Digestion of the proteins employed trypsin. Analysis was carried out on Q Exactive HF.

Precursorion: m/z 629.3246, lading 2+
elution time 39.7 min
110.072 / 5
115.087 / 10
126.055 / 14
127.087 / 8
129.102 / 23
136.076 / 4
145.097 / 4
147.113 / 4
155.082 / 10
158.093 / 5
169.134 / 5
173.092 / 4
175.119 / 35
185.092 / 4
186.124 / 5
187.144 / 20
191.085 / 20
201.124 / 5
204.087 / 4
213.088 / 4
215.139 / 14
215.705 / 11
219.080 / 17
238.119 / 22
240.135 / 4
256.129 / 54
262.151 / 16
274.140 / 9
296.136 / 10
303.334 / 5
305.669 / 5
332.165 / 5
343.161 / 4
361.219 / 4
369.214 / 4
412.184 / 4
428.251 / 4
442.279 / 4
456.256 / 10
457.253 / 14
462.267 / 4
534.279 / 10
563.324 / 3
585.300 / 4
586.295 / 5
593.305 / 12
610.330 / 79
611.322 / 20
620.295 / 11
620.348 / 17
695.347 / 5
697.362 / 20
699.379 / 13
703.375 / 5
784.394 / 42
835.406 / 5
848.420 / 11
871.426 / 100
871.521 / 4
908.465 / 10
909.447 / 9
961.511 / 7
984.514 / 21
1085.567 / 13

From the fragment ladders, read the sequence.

For the precursor at m/z 629.3246 in charge state 2+, the neutral mass is 1256.635 Da.

Reading the y ions from the C-terminus, with water plus a proton (19.018) as the start:
y1 175.119: +156.101 = R
y2 262.151: +87.032 = S
y4 456.256: +194.105 = a mass that would fit P + P
y6 610.330: +154.074 = maybe G + P; order not shown
y7 697.362: +87.032 = S
y8 784.394: +87.032 = S
y9 871.426: +87.032 = S
y10 984.514: +113.088 = L/I
y11 1085.567: +101.053 = T
Going from the last y ion to the whole peptide (MH+): 172.07 = maybe A + T; order not shown

b series (read from the N-terminus; start 1.007, a proton):
b2 173.092: +172.085 = maybe A + T; order not shown
b3 274.140: +101.048 = T

Reading, N- to C-terminus: [172.085]TLSSS[154.074][194.105]SR (unresolved stretches are given as masses). I and L are not distinguished.

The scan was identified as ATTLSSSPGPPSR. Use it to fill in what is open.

AT accounts for the 172.085 gap (calc. 172.085).
PG accounts for the 154.074 gap (calc. 154.074).
PP accounts for the 194.105 gap (calc. 194.106).
The peptide's calculated mass is 1256.636 Da.

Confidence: confident, 99%
Fragment matches: 145.097 a2 | 155.082 b2-H2O | 158.093 y1-NH3 | 173.092 b2 | 175.119 y1 | 185.092 int(SP) | 187.144 int(TL-CO) | 201.124 int(LS) | 215.139 int(TL) | 256.129 b3-H2O | 262.151 y2 | 274.140 b3 | 305.669 y6++ | 369.214 b4-H2O | 456.256 y4 | 534.279 y11-H2O++ | 593.305 y6-NH3 | 610.330 y6 | 697.362 y7 | 784.394 y8 | 871.426 y9 | 984.514 y10 | 1085.567 y11